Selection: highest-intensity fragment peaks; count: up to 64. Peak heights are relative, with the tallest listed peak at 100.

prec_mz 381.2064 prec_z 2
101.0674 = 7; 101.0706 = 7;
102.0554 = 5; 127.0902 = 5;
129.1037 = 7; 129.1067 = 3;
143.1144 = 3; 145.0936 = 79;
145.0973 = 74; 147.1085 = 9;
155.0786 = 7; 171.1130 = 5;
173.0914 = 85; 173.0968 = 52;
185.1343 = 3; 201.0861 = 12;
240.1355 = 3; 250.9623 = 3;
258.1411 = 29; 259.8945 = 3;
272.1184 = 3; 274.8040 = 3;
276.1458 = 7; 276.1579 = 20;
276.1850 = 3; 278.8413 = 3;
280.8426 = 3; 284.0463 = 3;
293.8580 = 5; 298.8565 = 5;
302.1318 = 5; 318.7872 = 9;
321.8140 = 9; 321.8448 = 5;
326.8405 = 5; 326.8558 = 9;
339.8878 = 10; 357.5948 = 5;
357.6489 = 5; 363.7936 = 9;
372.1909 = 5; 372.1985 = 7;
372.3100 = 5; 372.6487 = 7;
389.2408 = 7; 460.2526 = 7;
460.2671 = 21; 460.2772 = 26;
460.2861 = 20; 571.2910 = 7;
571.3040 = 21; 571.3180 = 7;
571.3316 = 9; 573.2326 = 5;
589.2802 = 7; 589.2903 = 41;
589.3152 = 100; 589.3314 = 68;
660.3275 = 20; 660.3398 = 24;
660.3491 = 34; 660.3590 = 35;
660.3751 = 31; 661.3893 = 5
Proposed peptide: TAEAIEK (confidence 99%)
Modifications: none
Monoisotopic mass: 760.3967 Da
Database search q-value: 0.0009
Neutral mass: 760.398 Da
Peak assignments: 589.3152 y5 | 173.0914 b2 | 145.0973 a2 | 660.3590 y6 | 258.1411 y2-H2O | 460.2772 y4 | 571.3040 y5-H2O | 276.1579 y2 | 201.0861 internal-AE | 147.1085 y1 | 129.1037 y1-H2O | 155.0786 b2-H2O | 372.1985 prec-H2O^2 | 389.2408 y3 | 102.0554 immonium E | 302.1318 b3

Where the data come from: The sample originates from Lolium multiflorum. The sample: material: root. Digested with trypsin. The peptides were measured on TripleTOF 6600.